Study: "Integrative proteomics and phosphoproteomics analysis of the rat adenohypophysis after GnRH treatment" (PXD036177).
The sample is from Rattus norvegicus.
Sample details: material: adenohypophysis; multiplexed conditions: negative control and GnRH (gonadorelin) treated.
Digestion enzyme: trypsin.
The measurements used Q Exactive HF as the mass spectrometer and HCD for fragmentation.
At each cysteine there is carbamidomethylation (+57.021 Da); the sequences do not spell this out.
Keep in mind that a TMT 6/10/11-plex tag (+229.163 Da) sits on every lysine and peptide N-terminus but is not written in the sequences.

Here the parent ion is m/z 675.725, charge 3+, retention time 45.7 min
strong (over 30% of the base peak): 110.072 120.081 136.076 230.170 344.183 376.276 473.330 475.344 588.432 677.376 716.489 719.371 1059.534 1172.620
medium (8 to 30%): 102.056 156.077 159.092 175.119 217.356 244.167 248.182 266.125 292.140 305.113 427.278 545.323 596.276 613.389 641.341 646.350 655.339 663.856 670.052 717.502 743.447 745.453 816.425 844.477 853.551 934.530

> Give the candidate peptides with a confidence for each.
EQELSWGLHQIVK
Estimated probability: 99%

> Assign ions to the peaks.
102.056 Imm-E | 110.072 Imm-H | 159.092 Imm-W | 230.170 tag ion | 266.125 int HQ | 376.276 y1 | 427.278 y5^2+ | 475.344 y2 | 588.432 y3 | 655.339 b9^2+ | 670.052 precursor-NH3^3+ | 716.489 y4 | 719.371 b10^2+ | 816.425 b5 | 853.551 y5 | 1059.534 b7 | 1172.620 b8

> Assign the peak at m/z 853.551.
The m/z 853.551 peak is y5, meaning the last 5 residues (HQIVK), charge 1+.

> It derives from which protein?
N-terminal kinase-like protein (Scyl1, Q5M9F8), residues 114 to 126.